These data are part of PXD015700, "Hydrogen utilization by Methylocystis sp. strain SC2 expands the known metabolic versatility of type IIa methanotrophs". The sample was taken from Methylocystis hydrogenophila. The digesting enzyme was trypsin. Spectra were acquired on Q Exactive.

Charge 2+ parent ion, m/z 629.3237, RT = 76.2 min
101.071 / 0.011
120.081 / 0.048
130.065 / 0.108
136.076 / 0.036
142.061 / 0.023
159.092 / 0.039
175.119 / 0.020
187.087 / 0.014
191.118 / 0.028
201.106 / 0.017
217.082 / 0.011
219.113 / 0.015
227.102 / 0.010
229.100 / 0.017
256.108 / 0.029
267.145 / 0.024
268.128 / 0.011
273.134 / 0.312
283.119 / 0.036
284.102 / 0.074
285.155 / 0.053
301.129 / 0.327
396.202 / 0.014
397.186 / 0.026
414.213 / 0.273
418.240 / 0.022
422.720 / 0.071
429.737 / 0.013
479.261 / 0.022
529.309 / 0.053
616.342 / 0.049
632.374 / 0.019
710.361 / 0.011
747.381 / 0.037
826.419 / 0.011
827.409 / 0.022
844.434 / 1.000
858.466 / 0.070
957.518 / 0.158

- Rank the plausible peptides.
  {"NWLPMSPVTGR": "99%"}

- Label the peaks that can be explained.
  - Imm-W, 159.092
- y1, 175.119
- int PM-CO, 201.106
- int PM, 229.100
- a2, 273.134
- b2-H2O, 283.119
- b2-NH3, 284.102
- b2, 301.129
- b3-H2O, 396.202
- b3-NH3, 397.186
- b3, 414.213
- y8++, 422.720
- y9++, 479.261
- y5, 529.309
- y6, 616.342
- y7, 747.381
- y8-H2O, 826.419
- y8-NH3, 827.409
- y8, 844.434
- y9, 957.518

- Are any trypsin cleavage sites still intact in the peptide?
  No missed sites.

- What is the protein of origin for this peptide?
  Heme biosynthesis protein HemY (EHO51_14655, A0A3G8M7J1, Methylocystis rosea), residues 406 to 416.

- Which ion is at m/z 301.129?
  The peak at m/z 301.129 is the ion b2, which here means the first 2 residues (NW), charge 1+.